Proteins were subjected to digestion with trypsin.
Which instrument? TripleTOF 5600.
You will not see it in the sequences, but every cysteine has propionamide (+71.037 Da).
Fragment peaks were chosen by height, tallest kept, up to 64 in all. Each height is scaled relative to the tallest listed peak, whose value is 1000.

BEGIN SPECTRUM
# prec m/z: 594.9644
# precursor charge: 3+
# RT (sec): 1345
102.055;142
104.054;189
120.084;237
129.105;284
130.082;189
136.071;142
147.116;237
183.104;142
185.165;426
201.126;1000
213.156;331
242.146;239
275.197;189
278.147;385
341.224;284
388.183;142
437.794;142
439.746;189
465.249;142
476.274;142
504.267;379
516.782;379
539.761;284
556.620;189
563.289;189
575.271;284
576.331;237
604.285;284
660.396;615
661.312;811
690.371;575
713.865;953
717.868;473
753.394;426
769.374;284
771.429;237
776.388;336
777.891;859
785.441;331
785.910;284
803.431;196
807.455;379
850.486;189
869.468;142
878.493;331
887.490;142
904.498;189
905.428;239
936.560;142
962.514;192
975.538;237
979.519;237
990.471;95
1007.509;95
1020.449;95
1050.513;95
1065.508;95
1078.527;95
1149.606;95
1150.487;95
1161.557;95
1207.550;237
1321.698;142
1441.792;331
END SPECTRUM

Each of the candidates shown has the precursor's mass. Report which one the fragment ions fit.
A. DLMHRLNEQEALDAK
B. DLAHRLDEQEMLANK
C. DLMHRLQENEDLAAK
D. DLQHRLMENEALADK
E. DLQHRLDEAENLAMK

Choose E, DLQHRLDEAENLAMK.

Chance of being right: 99%
Fragment annotation: y2 at 278.147, y7 at 776.388, y8 at 905.428, y9 at 1020.449, y12²⁺ at 713.865, y13²⁺ at 777.891, y14³⁺ at 556.620, b8 at 1007.509, b9 at 1078.527, b9²⁺ at 539.761, b10 at 1207.550, b10²⁺ at 604.285, b11²⁺ at 661.312, y13-NH3²⁺ at 769.374, b8-NH3 at 990.471, a2 at 201.126, E immonium at 102.055, M immonium at 104.054